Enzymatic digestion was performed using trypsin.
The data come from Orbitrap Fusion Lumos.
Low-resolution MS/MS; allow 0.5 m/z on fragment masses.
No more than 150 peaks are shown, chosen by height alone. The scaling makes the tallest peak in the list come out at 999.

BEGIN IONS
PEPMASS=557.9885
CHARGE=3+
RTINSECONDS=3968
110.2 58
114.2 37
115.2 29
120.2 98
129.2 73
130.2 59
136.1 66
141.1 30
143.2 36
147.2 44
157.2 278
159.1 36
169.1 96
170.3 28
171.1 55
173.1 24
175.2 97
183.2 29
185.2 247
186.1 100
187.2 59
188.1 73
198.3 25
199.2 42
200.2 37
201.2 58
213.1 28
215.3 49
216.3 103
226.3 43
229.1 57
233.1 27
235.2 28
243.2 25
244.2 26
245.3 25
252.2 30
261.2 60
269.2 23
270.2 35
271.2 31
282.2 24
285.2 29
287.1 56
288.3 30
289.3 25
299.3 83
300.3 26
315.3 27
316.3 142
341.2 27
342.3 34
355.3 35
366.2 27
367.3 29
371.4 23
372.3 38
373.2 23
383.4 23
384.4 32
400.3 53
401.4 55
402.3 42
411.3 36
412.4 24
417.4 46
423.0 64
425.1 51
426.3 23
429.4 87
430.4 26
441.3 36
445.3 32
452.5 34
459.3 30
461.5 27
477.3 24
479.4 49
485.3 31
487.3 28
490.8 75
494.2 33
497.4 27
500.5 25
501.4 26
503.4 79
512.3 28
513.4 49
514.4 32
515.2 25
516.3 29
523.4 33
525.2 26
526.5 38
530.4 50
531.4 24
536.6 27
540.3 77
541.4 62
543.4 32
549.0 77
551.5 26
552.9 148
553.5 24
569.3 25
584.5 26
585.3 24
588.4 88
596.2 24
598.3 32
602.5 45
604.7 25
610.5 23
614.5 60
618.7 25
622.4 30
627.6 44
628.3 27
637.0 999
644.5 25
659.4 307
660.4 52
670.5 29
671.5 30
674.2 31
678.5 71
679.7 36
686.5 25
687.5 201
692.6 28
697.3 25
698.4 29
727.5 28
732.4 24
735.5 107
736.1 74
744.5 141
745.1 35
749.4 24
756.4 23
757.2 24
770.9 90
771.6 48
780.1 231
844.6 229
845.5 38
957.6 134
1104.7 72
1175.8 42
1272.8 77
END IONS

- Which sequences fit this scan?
  IANTPAFIK(cam)GVTNLR, probability 90%

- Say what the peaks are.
  y1 175.2, y4 503.4, y5 602.5, y6 659.4, y7 844.6, y8 957.6, y9 1104.7, y9++ 552.9, y10 1175.8, y10++ 588.4, y11 1272.8, y11++ 637.0, y12++ 687.5, y13++ 744.5, y14++ 780.1, b2 185.2, b3 299.3, b4 400.3, b5 497.4, y13-H2O++ 735.5, a2 or y1-H2O 157.2, imm. F 120.2, y6 M+1 660.4, y7 M+1 845.5